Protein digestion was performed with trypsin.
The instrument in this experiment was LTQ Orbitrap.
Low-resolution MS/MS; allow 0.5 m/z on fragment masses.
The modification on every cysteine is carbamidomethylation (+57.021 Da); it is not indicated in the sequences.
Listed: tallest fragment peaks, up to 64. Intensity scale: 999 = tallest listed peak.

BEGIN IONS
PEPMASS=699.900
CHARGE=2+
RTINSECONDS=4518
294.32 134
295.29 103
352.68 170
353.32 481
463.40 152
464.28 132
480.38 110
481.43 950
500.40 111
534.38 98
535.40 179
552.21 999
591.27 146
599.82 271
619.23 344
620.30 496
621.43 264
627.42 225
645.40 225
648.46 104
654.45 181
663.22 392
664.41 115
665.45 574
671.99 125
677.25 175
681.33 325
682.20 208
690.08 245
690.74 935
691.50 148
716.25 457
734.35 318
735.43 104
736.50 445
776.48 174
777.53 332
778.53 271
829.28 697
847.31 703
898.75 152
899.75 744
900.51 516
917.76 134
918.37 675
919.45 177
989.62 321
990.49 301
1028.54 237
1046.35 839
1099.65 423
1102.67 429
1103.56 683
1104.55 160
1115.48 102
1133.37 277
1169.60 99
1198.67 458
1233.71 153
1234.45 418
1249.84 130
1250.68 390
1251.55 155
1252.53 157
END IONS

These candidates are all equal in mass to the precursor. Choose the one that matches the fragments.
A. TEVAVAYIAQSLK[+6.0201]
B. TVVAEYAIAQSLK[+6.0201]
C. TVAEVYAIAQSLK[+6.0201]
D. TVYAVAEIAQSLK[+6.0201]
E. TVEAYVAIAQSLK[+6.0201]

B, sequence TVVAEYAIAQSLK[+6.0201]. Matched b and y ions: 12 for A, 17 for B, 15 for C, 12 for D and 14 for E.

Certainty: 99%
Ions assigned: {"552.21": "y5", "481.43": "y4", "690.74": "prec-H2O 2+", "899.75": "y8", "847.31": "b8", "918.37": "b9", "665.45": "y6", "353.32": "y3", "1198.67": "y11", "736.50": "y7", "1099.65": "y10", "663.22": "b6", "734.35": "b7", "599.82": "y11 2+", "1028.54": "y9", "645.40": "b6-H2O", "535.40": "y5-NH3", "919.45": "b9 isotope", "664.41": "b6 isotope", "500.40": "b5", "648.46": "y6-NH3", "735.43": "b7 isotope", "1115.48": "b11-H2O", "534.38": "y5-H2O"}